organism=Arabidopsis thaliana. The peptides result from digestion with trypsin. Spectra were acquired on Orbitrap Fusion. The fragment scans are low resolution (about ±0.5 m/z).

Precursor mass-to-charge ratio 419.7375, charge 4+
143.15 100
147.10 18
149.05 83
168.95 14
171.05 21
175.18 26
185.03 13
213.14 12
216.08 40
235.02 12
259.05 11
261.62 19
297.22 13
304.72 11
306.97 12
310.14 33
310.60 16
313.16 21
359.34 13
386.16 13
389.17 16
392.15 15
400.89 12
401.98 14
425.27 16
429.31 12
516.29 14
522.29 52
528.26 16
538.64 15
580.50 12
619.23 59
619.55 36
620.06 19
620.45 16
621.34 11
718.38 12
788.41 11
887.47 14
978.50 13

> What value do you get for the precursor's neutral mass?
Evaluating 4 × (m/z − 1.00728) gives 1674.921 Da.

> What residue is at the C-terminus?
It is arginine (R).

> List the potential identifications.
1. AVSQSKPPYVPPHLR [99%]

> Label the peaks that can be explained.
175.18  y1
425.27  y3
213.14  y3²⁺
522.29  y4
261.62  y4²⁺
619.23  y5
310.14  y5²⁺
718.38  y6
978.50  y8
538.64  y9²⁺
359.34  y9³⁺
401.98  y10³⁺
171.05  b2
386.16  b4
389.17  b8-H2O²⁺
143.15  a2

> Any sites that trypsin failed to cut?
No, none.

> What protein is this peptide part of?
DEAD-box ATP-dependent RNA helicase 11 (RH11, Q8LA13), residues 14 to 28; it is shared, with other genes numbering 1.

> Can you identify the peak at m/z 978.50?
m/z 978.50 corresponds to y8, i.e. the last 8 residues (PYVPPHLR), charge 1+.